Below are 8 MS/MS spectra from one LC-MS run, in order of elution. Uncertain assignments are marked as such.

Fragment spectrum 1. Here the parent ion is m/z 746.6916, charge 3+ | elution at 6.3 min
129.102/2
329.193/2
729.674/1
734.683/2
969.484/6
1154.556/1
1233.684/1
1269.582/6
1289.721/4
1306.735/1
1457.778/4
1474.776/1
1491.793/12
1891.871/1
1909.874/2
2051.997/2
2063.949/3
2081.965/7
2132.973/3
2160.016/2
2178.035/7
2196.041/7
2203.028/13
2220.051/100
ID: GERGEP[Oxidation]GIRGEDGRP[Oxidation]GQEGPR [35%] / another sequence or form [65%]
Marked peaks:
| m/z | ion |
|---|---|
| 329.193 | y3 |
| 969.484 | y9 |
| 1154.556 | b11 |
| 1269.582 | b12 |
| 1891.871 | b18-H2O |
| 1909.874 | b18 |
| 2051.997 | y19 |
| 2063.949 | b20 |

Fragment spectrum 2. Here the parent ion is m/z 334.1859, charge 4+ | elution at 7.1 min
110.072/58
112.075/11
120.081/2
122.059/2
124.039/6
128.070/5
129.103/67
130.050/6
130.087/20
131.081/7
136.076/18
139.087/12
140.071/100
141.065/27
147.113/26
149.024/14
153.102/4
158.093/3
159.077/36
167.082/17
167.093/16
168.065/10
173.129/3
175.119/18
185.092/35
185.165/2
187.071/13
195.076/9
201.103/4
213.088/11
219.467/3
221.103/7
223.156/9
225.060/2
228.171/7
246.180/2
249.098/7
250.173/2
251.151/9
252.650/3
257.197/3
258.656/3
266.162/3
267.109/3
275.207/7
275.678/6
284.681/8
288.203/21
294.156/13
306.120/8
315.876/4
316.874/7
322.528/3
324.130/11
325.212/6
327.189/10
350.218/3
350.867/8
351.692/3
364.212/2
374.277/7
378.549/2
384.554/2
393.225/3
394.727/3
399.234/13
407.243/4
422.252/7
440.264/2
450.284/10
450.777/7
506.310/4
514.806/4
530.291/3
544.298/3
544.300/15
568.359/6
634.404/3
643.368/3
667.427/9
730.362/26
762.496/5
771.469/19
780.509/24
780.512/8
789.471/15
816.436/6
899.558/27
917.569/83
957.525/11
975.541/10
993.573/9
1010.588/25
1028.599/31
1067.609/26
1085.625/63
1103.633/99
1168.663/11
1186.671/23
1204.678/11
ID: ETGEHLVH[Carbamidomethyl]VKK [75%] / another sequence or form [25%]
Marked peaks:
| m/z | ion |
|---|---|
| 110.072 | immonium H |
| 129.103 | y1-H2O |
| 130.087 | y1-NH3 |
| 147.113 | y1 |
| 213.088 | b2-H2O |
| 257.197 | y2-H2O |
| 275.207 | y2 |
| 284.681 | y4++ |
| 306.120 | internal GEH-H2O |
| 324.130 | internal GEH |
| 350.218 | internal HLV |
| 374.277 | y3 |
| 393.225 | internal VH[Carbamidomethyl]V |
| 407.243 | internal LVH[Carbamidomethyl] |
| 422.252 | internal H[Carbamidomethyl]VK |
| 450.777 | y7-NH3++ |
| 506.310 | internal LVH[Carbamidomethyl]V |
| 514.806 | y8-H2O++ |
| 544.300 | internal HLVH[Carbamidomethyl] |
| 568.359 | y4 |
| 667.427 | y5 |
| 780.509 | y6 |
| 917.569 | y7 |
| 1028.599 | y8-H2O |
| 1085.625 | y9-H2O |
| 1103.633 | y9 |
| 1186.671 | y10-H2O |
| 1204.678 | y10 |

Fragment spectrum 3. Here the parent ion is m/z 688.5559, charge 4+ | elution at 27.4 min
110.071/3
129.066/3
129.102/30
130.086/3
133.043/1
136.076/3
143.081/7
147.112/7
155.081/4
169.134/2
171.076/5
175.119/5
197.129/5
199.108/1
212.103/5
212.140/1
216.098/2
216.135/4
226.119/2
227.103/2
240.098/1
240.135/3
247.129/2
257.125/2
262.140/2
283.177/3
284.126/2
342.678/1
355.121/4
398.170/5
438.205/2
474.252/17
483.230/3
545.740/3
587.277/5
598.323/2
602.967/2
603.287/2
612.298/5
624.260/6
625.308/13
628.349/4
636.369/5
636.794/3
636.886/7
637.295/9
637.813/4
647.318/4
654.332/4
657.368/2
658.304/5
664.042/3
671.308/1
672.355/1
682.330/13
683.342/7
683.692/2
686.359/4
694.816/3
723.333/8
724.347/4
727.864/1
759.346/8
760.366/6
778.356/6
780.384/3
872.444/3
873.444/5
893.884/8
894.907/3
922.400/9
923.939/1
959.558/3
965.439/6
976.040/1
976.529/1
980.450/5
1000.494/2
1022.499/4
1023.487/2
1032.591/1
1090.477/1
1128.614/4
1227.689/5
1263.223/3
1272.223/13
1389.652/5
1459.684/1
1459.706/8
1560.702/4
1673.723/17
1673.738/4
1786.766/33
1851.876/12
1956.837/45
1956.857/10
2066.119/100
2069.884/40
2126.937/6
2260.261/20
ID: GERGPQGP[Oxidation]P[Oxidation]GP[Oxidation]P[Oxidation]GDDGMRGEDGEIGPR [40%] / another sequence or form [60%]
Marked peaks:
| m/z | ion |
|---|---|
| 175.119 | y1 |
| 284.126 | internal GP[Oxidation]P[Oxidation] |
| 483.230 | b10++ |
| 587.277 | b12-H2O++ |
| 625.308 | b6 |
| 628.349 | y6 |
| 637.295 | y12++ |
| 654.332 | a7 |
| 682.330 | b7 |
| 694.816 | y13++ |
| 778.356 | b8-NH3 |
| 893.884 | y17++ |
| 922.400 | y18++ |
| 965.439 | b10 |
| 1673.723 | y16 |
| 1786.766 | y17 |
| 1956.837 | y19 |
| 2069.884 | y20 |
| 2126.937 | y21 |

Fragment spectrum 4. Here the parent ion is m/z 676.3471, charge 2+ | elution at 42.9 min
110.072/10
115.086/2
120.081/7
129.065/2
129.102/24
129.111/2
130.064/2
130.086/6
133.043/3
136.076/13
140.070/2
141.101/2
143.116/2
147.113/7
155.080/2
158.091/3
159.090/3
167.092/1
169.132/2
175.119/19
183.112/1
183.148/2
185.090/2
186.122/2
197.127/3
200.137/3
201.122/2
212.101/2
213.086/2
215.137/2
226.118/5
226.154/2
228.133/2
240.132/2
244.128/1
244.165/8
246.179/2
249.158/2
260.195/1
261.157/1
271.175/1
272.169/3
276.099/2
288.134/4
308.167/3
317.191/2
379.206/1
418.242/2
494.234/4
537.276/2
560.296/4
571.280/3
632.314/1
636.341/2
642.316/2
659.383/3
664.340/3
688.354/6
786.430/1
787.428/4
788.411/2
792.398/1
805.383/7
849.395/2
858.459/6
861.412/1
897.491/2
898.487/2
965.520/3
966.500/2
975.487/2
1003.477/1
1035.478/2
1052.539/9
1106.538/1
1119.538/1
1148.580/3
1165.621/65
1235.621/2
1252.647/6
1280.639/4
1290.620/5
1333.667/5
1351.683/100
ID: ADLH[Carbamidomethyl]AVQGWAAR [90%]
PTMs: carbamidomethylation on H4
Calculated mass: 1350.6793 Da
Organism: Homo sapiens
Residues the ladder does not order: G8-W9
Marked peaks:
| m/z | ion |
|---|---|
| 110.072 | immonium H |
| 158.091 | y1-NH3 |
| 159.090 | immonium W |
| 175.119 | y1 |
| 317.191 | y3 |
| 379.206 | internal LH[Carbamidomethyl]A |
| 494.234 | b4 |
| 560.296 | y5 |
| 632.314 | y11-NH3++ |
| 664.340 | b6 |
| 688.354 | y6 |
| 787.428 | y7 |
| 792.398 | b7 |
| 858.459 | y8 |
| 1052.539 | y9 |
| 1106.538 | b10 |
| 1165.621 | y10 |
| 1280.639 | y11 |
| 1351.683 | p |

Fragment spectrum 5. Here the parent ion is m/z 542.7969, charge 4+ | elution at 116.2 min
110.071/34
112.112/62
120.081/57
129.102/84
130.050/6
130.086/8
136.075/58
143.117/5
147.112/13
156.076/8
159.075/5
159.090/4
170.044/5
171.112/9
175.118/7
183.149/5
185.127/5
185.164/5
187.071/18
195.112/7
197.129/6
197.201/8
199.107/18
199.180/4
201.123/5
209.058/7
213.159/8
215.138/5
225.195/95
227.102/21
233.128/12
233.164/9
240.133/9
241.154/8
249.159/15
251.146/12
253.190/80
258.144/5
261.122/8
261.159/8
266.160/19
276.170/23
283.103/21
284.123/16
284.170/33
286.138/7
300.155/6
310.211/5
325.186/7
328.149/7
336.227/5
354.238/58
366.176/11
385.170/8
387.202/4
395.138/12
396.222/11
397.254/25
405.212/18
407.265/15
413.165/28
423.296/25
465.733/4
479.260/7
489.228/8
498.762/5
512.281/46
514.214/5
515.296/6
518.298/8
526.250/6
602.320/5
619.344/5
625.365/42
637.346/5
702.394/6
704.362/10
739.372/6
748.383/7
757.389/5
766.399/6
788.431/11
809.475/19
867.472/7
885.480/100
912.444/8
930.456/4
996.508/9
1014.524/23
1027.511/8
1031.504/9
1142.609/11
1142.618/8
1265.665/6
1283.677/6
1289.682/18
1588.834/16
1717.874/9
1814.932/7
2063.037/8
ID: [Delta:H(2)C(2)]-ILTPEGEIFKEPYLDIHK [85%] / another sequence or form [15%]
PTMs: an acetaldehyde adduct on the N-terminus
Calculated mass: 2167.1565 Da
Organism: Homo sapiens
Residues the ladder does not order: I1-L2, G6-E7
Marked peaks:
| m/z | ion |
|---|---|
| 110.071 | immonium H |
| 112.112 | a1 |
| 120.081 | immonium F |
| 129.102 | y1-H2O |
| 130.086 | y1-NH3 |
| 136.075 | immonium Y |
| 147.112 | y1 |
| 159.075 | internal EG-CO |
| 171.112 | internal TP-CO |
| 187.071 | internal EG |
| 197.129 | internal LT-H2O |
| 199.107 | internal TP |
| 215.138 | internal LT |
| 225.195 | a2 |
| 227.102 | internal PE |
| 233.128 | internal PY-CO |
| 233.164 | internal IF-CO |
| 240.133 | internal KE-H2O |
| 253.190 | b2 |
| 258.144 | internal KE |
| 261.122 | internal PY |
| 261.159 | internal IF |
| 266.160 | y2-H2O |
| 276.170 | internal FK |
| 284.123 | internal PEG |
| 284.170 | y2 |
| 300.155 | internal GEI |
| 328.149 | internal TPE |
| 336.227 | b3-H2O |
| 354.238 | b3 |
| 366.176 | internal DIH |
| 385.170 | internal TPEG |
| 387.202 | internal FKE-H2O |
| 397.254 | y3 |
| 405.212 | internal FKE |
| 413.165 | internal PEGE |
| 479.260 | internal LDIH |
| 498.762 | y8-H2O++ |
| 512.281 | y4 |
| 518.298 | internal EIFK |
| 526.250 | internal PEGEI |
| 602.320 | internal PYLDI |
| 619.344 | b6-H2O |
| 625.365 | y5 |
| 739.372 | internal PYLDIH |
| 748.383 | b7-H2O |
| 766.399 | b7 |
| 788.431 | y6 |
| 867.472 | y7-H2O |
| 885.480 | y7 |
| 996.508 | y8-H2O |
| 1014.524 | y8 |
| 1142.618 | y9 |
| 1265.665 | b11-H2O |
| 1283.677 | b11 |
| 1289.682 | y10 |
| 1588.834 | y13 |
| 1717.874 | y14 |
| 1814.932 | y15 |

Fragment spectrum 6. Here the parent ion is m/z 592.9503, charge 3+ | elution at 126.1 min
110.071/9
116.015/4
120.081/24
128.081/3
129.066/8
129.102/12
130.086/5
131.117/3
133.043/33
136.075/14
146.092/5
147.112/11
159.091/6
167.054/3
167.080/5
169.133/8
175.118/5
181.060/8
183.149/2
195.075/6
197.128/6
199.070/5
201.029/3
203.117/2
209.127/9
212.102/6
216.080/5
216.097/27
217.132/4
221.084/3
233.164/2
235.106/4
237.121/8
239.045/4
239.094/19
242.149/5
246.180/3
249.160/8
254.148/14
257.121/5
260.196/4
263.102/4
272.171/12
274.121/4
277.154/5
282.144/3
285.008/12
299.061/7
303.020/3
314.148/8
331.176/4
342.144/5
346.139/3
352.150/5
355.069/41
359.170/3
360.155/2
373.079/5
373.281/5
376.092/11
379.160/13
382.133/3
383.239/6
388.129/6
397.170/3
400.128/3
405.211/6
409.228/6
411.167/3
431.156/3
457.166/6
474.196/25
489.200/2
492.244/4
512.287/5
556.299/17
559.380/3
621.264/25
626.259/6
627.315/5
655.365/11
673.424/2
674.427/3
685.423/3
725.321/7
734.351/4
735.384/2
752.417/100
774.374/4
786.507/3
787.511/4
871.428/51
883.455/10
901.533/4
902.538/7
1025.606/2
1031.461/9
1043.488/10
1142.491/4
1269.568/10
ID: [Delta:H(2)C(2)]-QGFDFLC[Carbamidomethyl]MPVFHPR [85%] / another sequence or form [15%]
PTMs: an acetaldehyde adduct on the N-terminus and carbamidomethylation on C7
Calculated mass: 1775.8276 Da
Organism: Homo sapiens
Residues the ladder does not order: Q1-G2
Marked peaks:
| m/z | ion |
|---|---|
| 110.071 | immonium H |
| 120.081 | immonium F |
| 133.043 | immonium C(cam) |
| 175.118 | y1 |
| 195.075 | b2-NH3 |
| 212.102 | b2 |
| 272.171 | y2 |
| 331.176 | a3 |
| 342.144 | b3-NH3 |
| 359.170 | b3 |
| 409.228 | y3 |
| 457.166 | b4-NH3 |
| 474.196 | b4 |
| 556.299 | y4 |
| 621.264 | b5 |
| 655.365 | y5 |
| 734.351 | b6 |
| 735.384 | y6-NH3 |
| 752.417 | y6 |
| 883.455 | y7 |
| 1043.488 | y8 |

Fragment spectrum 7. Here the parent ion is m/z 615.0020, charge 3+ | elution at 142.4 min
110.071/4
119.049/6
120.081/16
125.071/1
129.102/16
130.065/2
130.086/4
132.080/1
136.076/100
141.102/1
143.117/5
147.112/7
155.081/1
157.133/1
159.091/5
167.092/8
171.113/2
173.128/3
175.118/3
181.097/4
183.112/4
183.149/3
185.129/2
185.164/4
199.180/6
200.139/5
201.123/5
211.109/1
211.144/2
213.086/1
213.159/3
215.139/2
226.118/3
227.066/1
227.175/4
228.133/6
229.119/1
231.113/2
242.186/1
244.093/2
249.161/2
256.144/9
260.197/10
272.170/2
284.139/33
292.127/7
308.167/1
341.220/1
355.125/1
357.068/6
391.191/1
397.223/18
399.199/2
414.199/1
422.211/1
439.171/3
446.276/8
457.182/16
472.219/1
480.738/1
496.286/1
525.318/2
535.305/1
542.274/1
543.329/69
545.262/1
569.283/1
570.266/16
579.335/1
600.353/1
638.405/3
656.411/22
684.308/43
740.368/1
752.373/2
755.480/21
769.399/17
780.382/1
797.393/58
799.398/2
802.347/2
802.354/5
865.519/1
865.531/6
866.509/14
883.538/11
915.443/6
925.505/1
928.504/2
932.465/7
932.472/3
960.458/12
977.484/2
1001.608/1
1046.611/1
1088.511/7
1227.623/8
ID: no confident match

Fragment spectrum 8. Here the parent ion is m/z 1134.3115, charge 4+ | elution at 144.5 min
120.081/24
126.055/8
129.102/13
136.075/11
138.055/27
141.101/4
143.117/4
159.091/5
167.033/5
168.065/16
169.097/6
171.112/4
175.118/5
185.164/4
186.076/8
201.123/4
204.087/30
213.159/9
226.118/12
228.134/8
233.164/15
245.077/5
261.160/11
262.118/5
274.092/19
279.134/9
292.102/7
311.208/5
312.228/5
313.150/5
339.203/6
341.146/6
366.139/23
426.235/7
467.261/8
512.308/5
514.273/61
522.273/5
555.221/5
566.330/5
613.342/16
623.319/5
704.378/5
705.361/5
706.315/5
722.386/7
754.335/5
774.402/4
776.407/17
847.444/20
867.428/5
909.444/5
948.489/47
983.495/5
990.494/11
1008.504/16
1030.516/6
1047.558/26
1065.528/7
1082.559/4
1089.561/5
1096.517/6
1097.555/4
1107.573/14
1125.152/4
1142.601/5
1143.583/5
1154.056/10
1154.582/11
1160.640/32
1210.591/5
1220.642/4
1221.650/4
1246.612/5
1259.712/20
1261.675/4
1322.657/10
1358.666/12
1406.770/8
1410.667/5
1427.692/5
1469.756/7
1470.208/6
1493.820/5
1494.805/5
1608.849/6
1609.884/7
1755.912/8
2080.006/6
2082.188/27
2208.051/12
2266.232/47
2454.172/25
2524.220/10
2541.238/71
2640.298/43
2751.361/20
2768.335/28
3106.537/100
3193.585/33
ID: FIFNTVGGFDEISPAGIQVSFVQYSDEVKSEFKLNTYNDK via the M+1 peak [90%]
PTMs: none
Calculated mass: 4532.2064 Da
Organism: Homo sapiens
Residues the ladder does not order: F1-I2, F3-N4, G7-F9, D10-I12, P14-A15, G16-I17, Q23-K29, S30-E31, F32-K33, N35-K40
Marked peaks:
| m/z | ion |
|---|---|
| 120.081 | immonium F |
| 129.102 | y1-H2O |
| 136.075 | immonium Y |
| 226.118 | internal PAG |
| 233.164 | a2 |
| 261.160 | b2 |
| 262.118 | internal GGF |
| 313.150 | internal SPAG |
| 339.203 | internal PAGI |
| 467.261 | internal PAGIQ |
| 522.273 | b4 |
| 566.330 | internal PAGIQV |
| 623.319 | b5 |
| 704.378 | b6-H2O |
| 705.361 | b6-NH3 |
| 722.386 | b6 |
| 754.335 | y6 |
| 867.428 | y7 |
| 983.495 | b9 |
| 1142.601 | y9 |
| 1154.056 | y19++ |
| 1322.657 | b12-H2O |
| 1358.666 | y11 |
| 1410.667 | b13-NH3 |
| 1427.692 | b13 |
| 1469.756 | y25++ |
| 2080.006 | b20 |
| 2208.051 | y18 |
| 2454.172 | y20 |
| 2524.220 | y21-NH3 |
| 2541.238 | y21 |
| 2640.298 | y22 |
| 2751.361 | y23-NH3 |
| 2768.335 | y23 |
| 3106.537 | y27 |
| 3193.585 | y28 |

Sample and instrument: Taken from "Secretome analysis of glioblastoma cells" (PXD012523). The specimen is from Homo sapiens. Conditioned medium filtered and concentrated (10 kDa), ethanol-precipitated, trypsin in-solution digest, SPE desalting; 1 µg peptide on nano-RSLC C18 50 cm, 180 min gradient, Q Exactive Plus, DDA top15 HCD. Experimental condition: strain: LN308 glioblastoma cell line; material: conditioned medium (secretome); medium: serum-free DMEM; extract: ethanol-precipitated proteins, tryptic digest. Enzymatic digestion was performed using trypsin.